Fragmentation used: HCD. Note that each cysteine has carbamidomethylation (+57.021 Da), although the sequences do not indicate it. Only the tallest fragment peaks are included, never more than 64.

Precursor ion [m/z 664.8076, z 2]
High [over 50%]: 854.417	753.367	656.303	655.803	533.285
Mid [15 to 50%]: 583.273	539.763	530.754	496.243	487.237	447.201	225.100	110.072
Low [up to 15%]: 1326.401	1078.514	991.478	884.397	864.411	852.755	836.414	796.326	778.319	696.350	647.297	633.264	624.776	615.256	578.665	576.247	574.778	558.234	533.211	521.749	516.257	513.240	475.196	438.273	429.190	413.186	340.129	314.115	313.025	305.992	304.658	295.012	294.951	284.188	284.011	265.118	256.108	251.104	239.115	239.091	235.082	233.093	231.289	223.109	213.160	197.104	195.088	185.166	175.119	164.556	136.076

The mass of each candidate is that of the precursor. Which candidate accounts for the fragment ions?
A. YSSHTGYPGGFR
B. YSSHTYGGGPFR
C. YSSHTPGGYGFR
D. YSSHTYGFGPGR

YSSHTGYPGGFR, listed as A.

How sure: 99%
Annotation: H immonium = 110.072 | Y immonium = 136.076 | y1 = 175.119 | internal-SH-CO = 197.104 | a2 = 223.109 | internal-SH = 225.100 | b2-H2O = 233.093 | internal-HT = 239.115 | b2 = 251.104 | b8++ = 447.201 | b4 = 475.196 | y9-H2O++ = 487.237 | y9++ = 496.243 | y5-NH3 = 516.257 | y10-H2O++ = 530.754 | y5 = 533.285 | y10++ = 539.763 | b5-H2O = 558.234 | b5 = 576.247 | y11++ = 583.273 | b6-H2O = 615.256 | b6 = 633.264 | precursor-H2O++ = 655.803 | precursor-NH3++ = 656.303 | y6 = 696.350 | y7 = 753.367 | b7-H2O = 778.319 | b7 = 796.326 | y8-H2O = 836.414 | y8 = 854.417 | y9 = 991.478 | y10 = 1078.514